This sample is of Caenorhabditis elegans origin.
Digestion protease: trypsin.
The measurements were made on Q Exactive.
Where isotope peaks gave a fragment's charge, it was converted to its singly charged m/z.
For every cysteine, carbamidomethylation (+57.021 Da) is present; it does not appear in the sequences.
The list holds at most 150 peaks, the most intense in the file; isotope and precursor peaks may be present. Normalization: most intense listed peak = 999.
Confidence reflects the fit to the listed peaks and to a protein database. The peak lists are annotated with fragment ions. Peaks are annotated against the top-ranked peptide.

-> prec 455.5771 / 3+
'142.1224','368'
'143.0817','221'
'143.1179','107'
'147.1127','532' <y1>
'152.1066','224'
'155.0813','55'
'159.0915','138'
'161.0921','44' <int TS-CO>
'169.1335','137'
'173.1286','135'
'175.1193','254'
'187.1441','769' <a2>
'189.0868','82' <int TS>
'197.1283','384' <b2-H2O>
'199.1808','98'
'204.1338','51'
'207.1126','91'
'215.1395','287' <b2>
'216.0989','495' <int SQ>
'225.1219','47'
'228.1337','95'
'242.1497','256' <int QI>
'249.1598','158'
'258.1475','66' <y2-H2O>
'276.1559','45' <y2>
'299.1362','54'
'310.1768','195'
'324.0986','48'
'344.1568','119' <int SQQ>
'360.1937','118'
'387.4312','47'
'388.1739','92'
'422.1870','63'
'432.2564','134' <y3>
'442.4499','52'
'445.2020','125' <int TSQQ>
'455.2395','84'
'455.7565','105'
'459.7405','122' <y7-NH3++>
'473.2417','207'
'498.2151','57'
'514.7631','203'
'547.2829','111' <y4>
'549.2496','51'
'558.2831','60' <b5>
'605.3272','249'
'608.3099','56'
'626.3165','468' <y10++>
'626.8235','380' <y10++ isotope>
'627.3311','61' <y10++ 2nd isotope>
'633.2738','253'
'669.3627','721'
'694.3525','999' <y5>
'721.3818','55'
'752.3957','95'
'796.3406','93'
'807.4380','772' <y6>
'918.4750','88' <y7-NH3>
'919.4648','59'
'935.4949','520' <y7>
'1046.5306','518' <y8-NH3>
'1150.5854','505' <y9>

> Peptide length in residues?
Length: 11 residues.

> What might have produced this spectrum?
LTSQQIFDREK
Certainty: 99%

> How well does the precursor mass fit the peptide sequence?
Calculated m/z 455.5771 implies an error of -0.1 ppm.

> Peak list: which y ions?
y1, y2, y3, y4, y5, y6, y7, y9 and y10.

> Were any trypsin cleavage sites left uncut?
Cleavage was missed after R9, for a total of 1.

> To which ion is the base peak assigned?
mz=694.3525; ion=y5; description=the last 5 residues (FDREK), charge 1+